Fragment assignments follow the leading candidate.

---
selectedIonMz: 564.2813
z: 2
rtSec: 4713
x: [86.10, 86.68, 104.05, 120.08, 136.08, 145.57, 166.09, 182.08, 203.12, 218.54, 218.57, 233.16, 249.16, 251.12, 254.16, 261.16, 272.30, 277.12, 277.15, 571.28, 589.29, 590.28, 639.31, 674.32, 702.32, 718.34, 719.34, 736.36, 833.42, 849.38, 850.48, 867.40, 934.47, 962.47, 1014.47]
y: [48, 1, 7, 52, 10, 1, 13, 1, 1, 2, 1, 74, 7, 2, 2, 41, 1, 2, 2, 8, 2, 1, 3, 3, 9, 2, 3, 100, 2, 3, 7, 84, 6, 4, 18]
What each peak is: y1 at 166.09, y5 at 639.31, y6 at 736.36, y7 at 867.40, y8 at 1014.47, b2 at 261.16, b8 at 962.47, y2-H2O at 277.12, y6-H2O at 718.34, y6-NH3 at 719.34, y7-H2O at 849.38, a2 at 233.16, PR internal at 254.16, PRSTE internal at 571.28, imm. L/I at 86.10, imm. M at 104.05, imm. F at 120.08
Interpretation: LFMPRSTEF, probability 99%
Elemental formula: C52H78N12O14S; Monoisotopic mass: 1126.5481 Da; Backbone bonds with an ion: 5 of 8; Observed mass: 1126.548 Da; Stretches of unproven order: R5-E8

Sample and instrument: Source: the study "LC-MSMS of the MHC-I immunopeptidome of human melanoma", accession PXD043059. Species of origin: Homo sapiens. Experimental condition: extract: MHC class I immunoprecipitated peptides. Which protease was used? None; the peptides were measured undigested. Instrument = orbitrap.